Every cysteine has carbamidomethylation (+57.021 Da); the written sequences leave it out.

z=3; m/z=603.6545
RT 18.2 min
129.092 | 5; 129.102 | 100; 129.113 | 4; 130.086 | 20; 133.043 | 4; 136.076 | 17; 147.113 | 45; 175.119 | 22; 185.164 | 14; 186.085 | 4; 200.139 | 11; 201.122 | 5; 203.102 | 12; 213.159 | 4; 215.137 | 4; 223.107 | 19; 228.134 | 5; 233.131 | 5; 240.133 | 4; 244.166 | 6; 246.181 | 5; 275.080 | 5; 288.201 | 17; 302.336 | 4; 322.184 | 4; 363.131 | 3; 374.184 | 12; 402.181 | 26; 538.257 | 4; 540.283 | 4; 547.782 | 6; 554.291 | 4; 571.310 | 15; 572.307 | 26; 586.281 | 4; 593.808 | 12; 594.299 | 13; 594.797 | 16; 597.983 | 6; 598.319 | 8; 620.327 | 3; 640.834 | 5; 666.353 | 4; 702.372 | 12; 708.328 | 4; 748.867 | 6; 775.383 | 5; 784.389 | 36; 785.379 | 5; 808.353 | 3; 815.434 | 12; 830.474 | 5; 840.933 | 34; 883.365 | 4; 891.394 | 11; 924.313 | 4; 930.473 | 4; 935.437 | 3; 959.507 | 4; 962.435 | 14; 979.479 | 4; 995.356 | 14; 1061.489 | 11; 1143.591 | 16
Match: KLASEHPSEKVGEEIR
Match probability: 99%
Alternatives: nothing close
Molecular formula: C77H129N23O27
Error: -0.6 ppm
Intensity explained: 31%
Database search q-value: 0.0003
Observed mass: 1807.942 Da
Peak labels: 175.119 y1 +R, 288.201 y2 +I, 702.372 y6, 830.474 y7 +K, 959.507 y8 +E, 1143.591 y10 +PS, 572.307 y10 2+, 640.834 y11 2+ +H, 748.867 y13 2+ +SE, 784.389 y14 2+ +A, 840.933 y15 2+ +L, 666.353 b6, 979.479 b9 +PSE, 554.291 b10 2+ +K, 586.281 y5-NH3, 775.383 y14-H2O 2+, 597.983 p-NH3 3+, 598.319 internal PSEKVG, 129.113 immonium R

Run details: Protein cleavage by trypsin.